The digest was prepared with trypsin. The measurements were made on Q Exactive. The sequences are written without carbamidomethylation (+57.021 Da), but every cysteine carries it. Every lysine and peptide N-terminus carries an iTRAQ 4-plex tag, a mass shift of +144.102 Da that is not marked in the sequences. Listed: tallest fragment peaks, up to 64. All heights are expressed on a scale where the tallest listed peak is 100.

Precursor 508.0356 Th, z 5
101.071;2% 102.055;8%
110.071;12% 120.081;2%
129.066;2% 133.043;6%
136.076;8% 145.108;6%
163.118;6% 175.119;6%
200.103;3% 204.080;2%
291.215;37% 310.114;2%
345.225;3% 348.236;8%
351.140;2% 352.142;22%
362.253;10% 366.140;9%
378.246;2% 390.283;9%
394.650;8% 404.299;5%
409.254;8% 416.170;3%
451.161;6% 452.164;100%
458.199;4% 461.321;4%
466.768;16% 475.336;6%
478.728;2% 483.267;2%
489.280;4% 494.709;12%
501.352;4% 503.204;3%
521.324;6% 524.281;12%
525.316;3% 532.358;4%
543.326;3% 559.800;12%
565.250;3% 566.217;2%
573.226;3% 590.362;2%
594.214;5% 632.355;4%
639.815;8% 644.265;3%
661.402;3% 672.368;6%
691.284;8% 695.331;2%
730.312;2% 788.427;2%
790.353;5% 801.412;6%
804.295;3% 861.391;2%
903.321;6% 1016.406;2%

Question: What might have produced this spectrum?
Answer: ECCHGDLLECADDRADLAK, probability 99%

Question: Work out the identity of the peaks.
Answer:
Imm-E	102.06
Imm-H	110.07
Imm-C(cam)	133.04
whole tag	145.11
y1	291.22
internal HGD	310.11
y2-17	345.23
y2	362.25
b4^2	366.14
b5^2	394.65
y6^2	409.25
b2-18	416.17
b6^2	452.16
internal ADDR	458.20
y7^2	466.77
y3	475.34
y8^2	524.28
y9^2	559.80
b8^2	565.25
a3	566.22
y4	590.36
b3	594.21
y10^2	639.82
y5	661.40
y11-18^2	695.33
b6	903.32
b7	1016.41

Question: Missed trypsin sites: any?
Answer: 1 skipped, after R14.

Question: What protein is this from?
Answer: Albumin (ALB, P02769, Bos taurus), residues 267 to 285 (other genes whose proteins hold it: 1).